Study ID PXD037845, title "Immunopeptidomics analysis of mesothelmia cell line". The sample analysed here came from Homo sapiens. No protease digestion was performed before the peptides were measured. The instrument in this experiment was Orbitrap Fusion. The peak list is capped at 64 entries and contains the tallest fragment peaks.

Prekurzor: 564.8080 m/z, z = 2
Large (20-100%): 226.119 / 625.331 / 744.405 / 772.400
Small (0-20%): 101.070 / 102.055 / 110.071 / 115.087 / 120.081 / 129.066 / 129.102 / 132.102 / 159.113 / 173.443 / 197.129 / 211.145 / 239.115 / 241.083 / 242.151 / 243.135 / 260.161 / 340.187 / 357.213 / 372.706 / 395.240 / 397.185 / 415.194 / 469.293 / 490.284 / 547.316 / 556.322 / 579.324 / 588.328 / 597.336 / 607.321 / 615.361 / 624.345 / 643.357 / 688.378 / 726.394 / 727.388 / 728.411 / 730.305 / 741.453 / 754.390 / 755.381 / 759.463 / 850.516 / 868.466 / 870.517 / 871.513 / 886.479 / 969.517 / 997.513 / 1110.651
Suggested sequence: EERPLFPQI, probability 99%
Formula: C52H81N13O15; Calculated monoisotopic mass: 1127.5975 Da; Measured neutral mass: 1127.601 Da; Stretches of unproven order: P4-L5
Labelled peaks: 101.070 (imm(Q)); 102.055 (a_1); 120.081 (imm(F)); 132.102 (y_1); 211.145 (int PL); 226.119 (int PQ); 241.083 (b_2-H2O); 242.151 (y_2-H2O); 243.135 (y_2-NH3); 260.161 (y_2); 340.187 (y_3-NH3); 357.213 (y_3); 397.185 (b_3-H2O); 415.194 (b_3); 597.336 (a_5); 607.321 (b_5-H2O); 625.331 (b_5); 744.405 (a_6); 754.390 (b_6-H2O); 772.400 (b_6); 870.517 (y_7); 969.517 (a_8); 997.513 (b_8)